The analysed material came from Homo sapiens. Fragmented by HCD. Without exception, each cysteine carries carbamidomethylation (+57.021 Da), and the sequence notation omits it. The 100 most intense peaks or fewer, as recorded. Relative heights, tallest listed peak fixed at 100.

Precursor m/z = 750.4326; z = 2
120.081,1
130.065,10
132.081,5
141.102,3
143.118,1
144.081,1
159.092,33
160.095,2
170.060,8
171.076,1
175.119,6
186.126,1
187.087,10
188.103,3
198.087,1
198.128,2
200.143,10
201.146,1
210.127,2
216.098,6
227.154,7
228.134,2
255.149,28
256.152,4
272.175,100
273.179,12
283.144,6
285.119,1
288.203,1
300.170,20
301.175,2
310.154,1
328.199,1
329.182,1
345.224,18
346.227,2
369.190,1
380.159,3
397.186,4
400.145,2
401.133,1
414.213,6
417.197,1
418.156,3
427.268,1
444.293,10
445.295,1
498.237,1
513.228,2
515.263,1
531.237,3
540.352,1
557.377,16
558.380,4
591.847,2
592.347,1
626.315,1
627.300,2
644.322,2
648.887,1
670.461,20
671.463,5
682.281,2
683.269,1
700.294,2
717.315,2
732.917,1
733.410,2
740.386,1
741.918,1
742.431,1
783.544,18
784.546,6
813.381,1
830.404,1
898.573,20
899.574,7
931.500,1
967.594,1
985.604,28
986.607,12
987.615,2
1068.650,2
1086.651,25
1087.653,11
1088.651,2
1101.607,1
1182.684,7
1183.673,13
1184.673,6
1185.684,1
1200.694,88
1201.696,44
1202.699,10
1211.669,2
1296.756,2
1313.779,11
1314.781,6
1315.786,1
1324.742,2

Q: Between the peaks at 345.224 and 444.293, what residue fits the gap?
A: The spacing comes out at 99.069. That corresponds to valine (V), residue mass 99.068.

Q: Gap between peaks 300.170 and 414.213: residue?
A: They sit 114.043 apart, and that matches asparagine (N) (residue mass 114.043).

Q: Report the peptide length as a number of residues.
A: The peptide has 13 residues.

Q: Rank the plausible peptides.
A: WINTSDIILVGLR
Conf.: 0.99
Other contenders: -

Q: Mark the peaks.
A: y1 = 175.119, y2 = 288.203, y3 = 345.224, y4 = 444.293, y5 = 557.377, y6 = 670.461, y7 = 783.544, y8 = 898.573, y9 = 985.604, y10 = 1086.651, y11 = 1200.694, y12 = 1313.779, b2 = 300.170, b3 = 414.213, b4 = 515.263, b6 = 717.315, b7 = 830.404, y3-NH3 = 328.199, y4-NH3 = 427.268, y5-NH3 = 540.352, y9-H2O = 967.594, y10-H2O = 1068.650, y11-H2O = 1182.684, y11-NH3 = 1183.673, y11-H2O++ = 591.847, y12-NH3 = 1296.756, b3-NH3 = 397.186, b4-NH3 = 498.237, b6-NH3 = 700.294, b7-NH3 = 813.381, a2 = 272.175, precursor-NH3++ = 741.918, internal NT-CO = 188.103, internal NT-H2O = 198.087, internal NT = 216.098, internal IN = 228.134, internal INT = 329.182, internal TSDI = 417.197, internal NTSD = 418.156, imm W = 159.092, imm W isotope = 160.095, a2 isotope = 273.179, b2 isotope = 301.175, y3 isotope = 346.227, y4 isotope = 445.295, y5 isotope = 558.380, y11-H2O++ isotope = 592.347, y6 isotope = 671.463, y7 isotope = 784.546, y8 isotope = 899.574, y9 isotope = 986.607, y9 2nd isotope = 987.615, y10 isotope = 1087.653, y10 2nd isotope = 1088.651, y11-NH3 isotope = 1184.673, y11-NH3 2nd isotope = 1185.684, y11 isotope = 1201.696, y11 2nd isotope = 1202.699, y12 isotope = 1314.781, y12 2nd isotope = 1315.786